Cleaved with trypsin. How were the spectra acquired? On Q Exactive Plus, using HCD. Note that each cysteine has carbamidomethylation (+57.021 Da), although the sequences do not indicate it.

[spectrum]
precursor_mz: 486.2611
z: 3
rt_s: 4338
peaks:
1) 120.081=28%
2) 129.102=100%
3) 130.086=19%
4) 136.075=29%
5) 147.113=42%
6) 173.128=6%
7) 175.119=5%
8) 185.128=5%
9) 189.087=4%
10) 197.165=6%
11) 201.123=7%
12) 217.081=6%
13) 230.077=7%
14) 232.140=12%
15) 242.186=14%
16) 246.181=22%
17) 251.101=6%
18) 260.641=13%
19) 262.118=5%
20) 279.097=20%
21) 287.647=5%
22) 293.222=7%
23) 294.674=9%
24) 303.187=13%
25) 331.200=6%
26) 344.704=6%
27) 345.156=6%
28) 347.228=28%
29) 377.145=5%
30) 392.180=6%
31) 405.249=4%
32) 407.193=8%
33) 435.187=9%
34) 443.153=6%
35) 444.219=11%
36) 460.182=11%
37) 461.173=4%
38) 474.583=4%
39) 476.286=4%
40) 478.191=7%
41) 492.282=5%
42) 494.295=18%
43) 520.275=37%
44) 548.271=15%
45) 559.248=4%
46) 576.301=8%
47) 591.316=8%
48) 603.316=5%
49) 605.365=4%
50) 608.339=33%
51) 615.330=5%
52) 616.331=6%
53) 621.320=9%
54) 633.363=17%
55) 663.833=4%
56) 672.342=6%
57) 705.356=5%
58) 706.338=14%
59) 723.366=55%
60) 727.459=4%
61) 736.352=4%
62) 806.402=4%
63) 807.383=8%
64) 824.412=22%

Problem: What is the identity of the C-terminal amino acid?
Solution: K (lysine).

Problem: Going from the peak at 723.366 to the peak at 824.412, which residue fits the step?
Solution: The step is 101.046; threonine (T) has residue mass 101.048 and matches it.

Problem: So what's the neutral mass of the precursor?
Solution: The neutral mass is 1455.761 Da, from (m/z − 1.00728) × 3.

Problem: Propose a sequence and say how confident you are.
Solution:
  LKYDLTDNFTVK, probability 99%

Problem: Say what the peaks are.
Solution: y1+ 147.113; y2+ 246.181; y3+ 347.228; y4+ 494.295; y5+ 608.339; y6+ 723.366; y7+ 824.412; y11++ 672.342; b2+ 242.186; b3+ 405.249; b4+ 520.275; b4++ 260.641; b5+ 633.363; y1-H2O+ 129.102; y1-NH3+ 130.086; y4-H2O+ 476.286; y5-NH3+ 591.316; y6-H2O+ 705.356; y6-NH3+ 706.338; y7-H2O+ 806.402; y7-NH3+ 807.383; y11-NH3++ 663.833; b5-NH3+ 616.331; a4+ 492.282; a5+ 605.365; internal-TV-CO 173.128; internal-TD-CO 189.087; internal-TV 201.123; internal-TD 217.081; internal-DN 230.077; internal-YD-CO 251.101; internal-NF 262.118; internal-YD 279.097; internal-DNF 377.145; internal-YDL 392.180; internal-KYD 407.193; internal-TDNF 478.191; Imm-F 120.081; Imm-Y 136.075

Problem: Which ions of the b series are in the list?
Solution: b2, b3, b4 and b5.

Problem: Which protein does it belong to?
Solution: Uncharacterized protein (AXG93_1550s1140, A0A176WQ12), residues 127 to 138.